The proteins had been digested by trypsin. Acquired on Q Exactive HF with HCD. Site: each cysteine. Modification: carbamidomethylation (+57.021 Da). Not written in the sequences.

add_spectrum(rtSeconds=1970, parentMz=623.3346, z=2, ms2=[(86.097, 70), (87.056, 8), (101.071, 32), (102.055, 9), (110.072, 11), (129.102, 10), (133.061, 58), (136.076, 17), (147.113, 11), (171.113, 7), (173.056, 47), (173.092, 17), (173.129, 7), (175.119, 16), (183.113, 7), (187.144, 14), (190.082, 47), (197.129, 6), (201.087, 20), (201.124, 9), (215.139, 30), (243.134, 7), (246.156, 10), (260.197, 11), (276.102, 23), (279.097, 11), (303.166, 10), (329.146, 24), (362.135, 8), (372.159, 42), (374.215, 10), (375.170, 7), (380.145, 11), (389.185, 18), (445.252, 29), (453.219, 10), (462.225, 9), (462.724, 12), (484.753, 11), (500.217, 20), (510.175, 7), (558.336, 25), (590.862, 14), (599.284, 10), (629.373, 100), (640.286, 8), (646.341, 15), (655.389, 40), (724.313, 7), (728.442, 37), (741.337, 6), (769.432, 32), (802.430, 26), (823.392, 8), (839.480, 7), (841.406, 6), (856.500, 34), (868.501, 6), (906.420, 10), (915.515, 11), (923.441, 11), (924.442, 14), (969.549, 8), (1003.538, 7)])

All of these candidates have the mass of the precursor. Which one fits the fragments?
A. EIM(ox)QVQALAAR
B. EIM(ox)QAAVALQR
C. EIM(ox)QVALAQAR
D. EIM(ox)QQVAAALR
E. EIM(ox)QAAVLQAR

C fits best.

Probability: 0.99
Identified fragments: 86.097 (immonium L/I), 101.071 (immonium Q), 102.055 (a1+), 175.119 (y1+), 215.139 (a2+), 243.134 (b2+), 246.156 (y2+), 372.159 (b3-H2O+), 374.215 (y3+), 375.170 (internal-M(ox)QV), 389.185 (internal-IM(ox)Q), 445.252 (y4+), 500.217 (b4-H2O+), 558.336 (y5+), 599.284 (b5-H2O+), 629.373 (y6+), 728.442 (y7+), 839.480 (y8-NH3+), 856.500 (y8+), 1003.538 (y9+)